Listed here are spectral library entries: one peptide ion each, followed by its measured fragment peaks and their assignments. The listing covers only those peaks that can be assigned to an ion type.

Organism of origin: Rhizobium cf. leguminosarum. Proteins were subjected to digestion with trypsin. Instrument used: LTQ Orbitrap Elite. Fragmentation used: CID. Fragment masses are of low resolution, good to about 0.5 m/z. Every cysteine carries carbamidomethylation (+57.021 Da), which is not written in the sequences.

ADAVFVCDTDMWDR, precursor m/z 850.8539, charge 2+
328.97,21% a4
356.99,10% b4
475.99,19% y3
486.00,9% b5-H2O
504.06,11% b5
575.10,10% a6
603.11,20% b6
607.05,12% y4
722.18,20% y5
815.14,12% y13 2+
823.12,11% y6
841.70,32% precursor-H2O 2+
938.19,28% y7
939.20,8% y7 isotope
961.30,11% b9-H2O
1098.21,100% y8
1099.20,28% y8 isotope
1197.29,60% y9
1198.29,21% y9 isotope
1225.42,9% b11
1344.37,79% y10
1345.36,28% y10 isotope
1526.36,7% b13
Posterior probability: 99%

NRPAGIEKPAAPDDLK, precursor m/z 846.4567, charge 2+
253.98,6% b2-NH3
553.31,6% b11 2+
569.18,9% y5-H2O
587.20,49% y5
588.25,11% y5 isotope
609.21,14% b6
658.22,12% y6
659.26,24% b13 2+
716.83,100% b14 2+
721.28,5% b7-NH3
738.35,36% b7
739.35,10% b7 isotope
773.35,29% b15 2+
808.36,11% y8-H2O
826.38,52% y8
827.37,18% y8 isotope
837.45,34% precursor-H2O 2+
849.36,7% b8-NH3
866.44,65% b8
867.38,22% b8 isotope
954.51,13% y9
955.46,6% y9 isotope
1034.53,16% b10
1035.55,9% b10 isotope
1077.57,12% a11
1083.51,5% y10
1088.58,8% b11-NH3
1089.48,6% b11-NH3 isotope
1105.60,85% b11
1106.56,34% b11 isotope
1300.69,5% b13-NH3
1317.65,23% b13
1318.71,13% b13 isotope
1421.74,19% y14
1422.73,12% y14 isotope
1432.78,21% b14
1433.72,13% b14 isotope
Posterior probability: 99%